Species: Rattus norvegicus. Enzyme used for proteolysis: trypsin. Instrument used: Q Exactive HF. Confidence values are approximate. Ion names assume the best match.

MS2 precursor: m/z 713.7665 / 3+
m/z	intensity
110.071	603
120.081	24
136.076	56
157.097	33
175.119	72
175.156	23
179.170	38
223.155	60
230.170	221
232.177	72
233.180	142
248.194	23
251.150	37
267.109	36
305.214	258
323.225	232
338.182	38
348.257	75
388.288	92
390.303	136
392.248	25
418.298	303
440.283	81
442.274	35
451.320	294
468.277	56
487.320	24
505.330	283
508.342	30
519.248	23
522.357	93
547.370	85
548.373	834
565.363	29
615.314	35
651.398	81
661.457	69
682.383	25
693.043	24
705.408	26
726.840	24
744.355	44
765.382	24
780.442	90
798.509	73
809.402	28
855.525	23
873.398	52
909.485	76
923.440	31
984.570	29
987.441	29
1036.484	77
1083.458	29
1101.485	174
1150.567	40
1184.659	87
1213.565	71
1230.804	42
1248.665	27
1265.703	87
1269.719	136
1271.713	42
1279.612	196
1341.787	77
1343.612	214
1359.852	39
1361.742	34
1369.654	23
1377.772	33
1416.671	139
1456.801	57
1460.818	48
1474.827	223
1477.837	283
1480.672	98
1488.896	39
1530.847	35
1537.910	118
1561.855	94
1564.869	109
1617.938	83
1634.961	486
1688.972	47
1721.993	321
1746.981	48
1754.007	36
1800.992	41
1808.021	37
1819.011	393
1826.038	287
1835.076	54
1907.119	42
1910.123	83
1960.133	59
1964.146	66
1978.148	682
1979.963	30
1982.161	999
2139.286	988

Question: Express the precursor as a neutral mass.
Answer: 2138.278 Da, found by subtracting 1.00728 from the m/z and multiplying the difference by 3.

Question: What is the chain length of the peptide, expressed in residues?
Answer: It contains 11 residues.

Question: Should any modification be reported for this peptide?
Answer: Yes: a TMTpro tag on the N-terminus, a TMTpro tag on K6 and a TMTpro tag on K11.

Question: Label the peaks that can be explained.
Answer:
cleaved tag 305.214
a1 390.303
b1 418.298
y1 451.320
b2-H2O 487.320
b2 505.330
y2 522.357
y3 651.398
y4 780.442
b5 798.509
int(PPVK(tmtpro)E) 855.525
y5 909.485
int(PPVK(tmtpro)EE) 984.570
b6 1230.804
y6 1341.787
b7 1359.852
b8 1488.896
y8 1537.910
b9 1617.938
y9 1634.961
b10 1688.972
y10 1721.993
precursor 2139.286

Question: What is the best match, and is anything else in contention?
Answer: (tmtpro)-ISPPVK(tmtpro)EEEAK(tmtpro) (99%)

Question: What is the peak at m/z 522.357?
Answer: m/z 522.357 is labelled y2, which refers to the last 2 residues (AK), charge 1+.

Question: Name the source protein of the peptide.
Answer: Zinc finger CCCH domain-containing protein 14 (Zc3h14, Q7TMD5), residues 408 to 418 (not unique: other genes encoding it, 1).